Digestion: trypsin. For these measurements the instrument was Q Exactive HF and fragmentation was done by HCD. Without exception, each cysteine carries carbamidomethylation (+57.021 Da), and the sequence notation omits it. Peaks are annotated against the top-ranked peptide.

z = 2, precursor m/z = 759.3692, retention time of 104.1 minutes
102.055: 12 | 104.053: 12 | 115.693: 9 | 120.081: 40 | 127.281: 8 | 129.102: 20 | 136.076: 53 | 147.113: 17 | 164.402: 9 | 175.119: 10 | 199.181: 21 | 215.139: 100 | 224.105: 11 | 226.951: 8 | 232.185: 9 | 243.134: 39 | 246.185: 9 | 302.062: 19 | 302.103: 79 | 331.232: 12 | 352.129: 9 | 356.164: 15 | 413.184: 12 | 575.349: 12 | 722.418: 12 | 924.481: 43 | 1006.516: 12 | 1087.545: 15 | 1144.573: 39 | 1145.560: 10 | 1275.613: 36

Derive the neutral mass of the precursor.
First m/z − 1.00728, then × 2: 1516.724 Da.

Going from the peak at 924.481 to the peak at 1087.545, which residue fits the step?
The gap equals 163.064 and corresponds to tyrosine (Y), which has a residue mass of 163.063.

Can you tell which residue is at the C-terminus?
Residue: lysine (K).

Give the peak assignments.
- 102.055: a1
- 104.053: imm M
- 120.081: imm F
- 129.102: y1-H2O
- 136.076: imm Y
- 147.113: y1
- 215.139: a2
- 243.134: b2
- 331.232: y3
- 352.129: MGY internal
- 356.164: b3-H2O
- 413.184: b4-H2O
- 575.349: y5
- 722.418: y6
- 924.481: y8
- 1087.545: y9
- 1144.573: y10
- 1275.613: y11

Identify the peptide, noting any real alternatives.
1) EIMGYSDFPFLAK 99%

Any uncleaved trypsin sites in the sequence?
It has none.

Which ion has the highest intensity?
You are looking at a2 at m/z 215.139, which corresponds to the first 2 residues (EI), charge 1+, minus CO.

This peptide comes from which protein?
Flavin-containing monooxygenase FMO GS-OX-like 9 (At5g07800, Q9FF12), residues 92 to 104; number of other genes with the same peptide: 2.

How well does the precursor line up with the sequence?
With a calculated m/z of 759.3709, the error comes to -2.2 ppm.